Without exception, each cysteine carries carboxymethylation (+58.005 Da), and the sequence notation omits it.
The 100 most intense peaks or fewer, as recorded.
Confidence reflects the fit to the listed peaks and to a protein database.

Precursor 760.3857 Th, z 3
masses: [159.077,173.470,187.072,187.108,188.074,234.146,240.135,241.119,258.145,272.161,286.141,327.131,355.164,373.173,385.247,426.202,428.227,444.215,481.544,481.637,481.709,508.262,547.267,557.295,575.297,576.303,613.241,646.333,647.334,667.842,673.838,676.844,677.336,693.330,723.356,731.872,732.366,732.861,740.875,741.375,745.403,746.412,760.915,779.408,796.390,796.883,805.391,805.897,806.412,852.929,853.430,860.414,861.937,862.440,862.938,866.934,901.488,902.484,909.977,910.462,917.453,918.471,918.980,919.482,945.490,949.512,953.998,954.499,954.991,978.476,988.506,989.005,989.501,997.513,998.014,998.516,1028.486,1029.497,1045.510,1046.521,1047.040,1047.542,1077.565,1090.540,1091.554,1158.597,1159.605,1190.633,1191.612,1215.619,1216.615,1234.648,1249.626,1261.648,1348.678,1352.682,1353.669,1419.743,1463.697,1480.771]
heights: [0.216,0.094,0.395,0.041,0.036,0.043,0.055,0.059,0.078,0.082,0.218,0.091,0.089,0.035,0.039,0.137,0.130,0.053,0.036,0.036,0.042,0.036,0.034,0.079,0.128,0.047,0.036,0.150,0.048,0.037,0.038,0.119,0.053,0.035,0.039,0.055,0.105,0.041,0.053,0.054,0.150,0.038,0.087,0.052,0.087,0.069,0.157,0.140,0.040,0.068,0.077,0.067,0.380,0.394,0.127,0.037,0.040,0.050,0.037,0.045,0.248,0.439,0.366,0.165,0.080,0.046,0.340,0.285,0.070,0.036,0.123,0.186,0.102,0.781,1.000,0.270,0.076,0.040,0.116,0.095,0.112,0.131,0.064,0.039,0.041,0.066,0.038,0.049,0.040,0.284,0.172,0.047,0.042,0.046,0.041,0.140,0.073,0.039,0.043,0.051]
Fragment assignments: 234.146: y2, 428.227: y4, 575.297: y5, 646.333: y6, 745.403: y7, 917.453: y9, 1045.510: y10, 1158.597: y11, 1215.619: y12, 1352.682: y13, 676.844: y13(2+), 740.875: y14(2+), 805.391: y15(2+), 861.937: y16(2+), 918.471: y17(2+), 953.998: y18(2+), 997.513: y19(2+), 1047.040: y20(2+), 187.072: b2, 286.141: b3, 373.173: b4, 444.215: b5, 557.295: b6, 1234.648: b12, 1419.743: b14, 852.929: b17(2+), 1028.486: y10-NH3, 667.842: y13-H2O(2+), 1463.697: y14-NH3, 731.872: y14-H2O(2+), 732.366: y14-NH3(2+), 796.390: y15-H2O(2+), 945.490: y18-NH3(2+), 988.506: y19-H2O(2+), 989.005: y19-NH3(2+), 355.164: b4-H2O, 426.202: b5-H2O, 910.462: b9-NH3, 159.077: a2, 258.145: a3, 187.108: internal VS, 272.161: internal SAL, 385.247: internal SALL, 188.074: b2 M+1, 576.303: y5 M+1, 647.334: y6 M+1, 741.375: y14(2+) M+1, 746.412: y7 M+1, 805.897: y15(2+) M+1, 853.430: b17(2+) M+1, 862.440: y16(2+) M+1, 862.938: y16(2+) M+2, 918.980: y17(2+) M+1, 919.482: y17(2+) M+2, 954.499: y18(2+) M+1, 989.501: y19-NH3(2+) M+1, 998.014: y19(2+) M+1, 998.516: y19(2+) M+2, 1029.497: y10-NH3 M+1, 1046.521: y10 M+1, 1047.542: y20(2+) M+1, 1159.605: y11 M+1, 1216.615: y12 M+1
Peptide: DAVSALLEQHGLQGDVAFGHSK
Match confidence: confident, 99%
Modified residues: none
Formula: C99H155N29O33
Calculated monoisotopic mass: 2278.1342 Da
Explained intensity: 84%
Bonds covered: 18 of 21
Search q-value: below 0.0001
Taxon: Mus musculus
Neutral mass: 2278.135 Da
Stretches of unproven order: D1-A2, G19-H20, S21-K22

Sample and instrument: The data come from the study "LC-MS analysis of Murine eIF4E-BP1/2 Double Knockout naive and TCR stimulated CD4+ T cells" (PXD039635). Species of origin: Mus musculus. Protein digestion was performed with trypsin. The mass spectrometer was Orbitrap Fusion.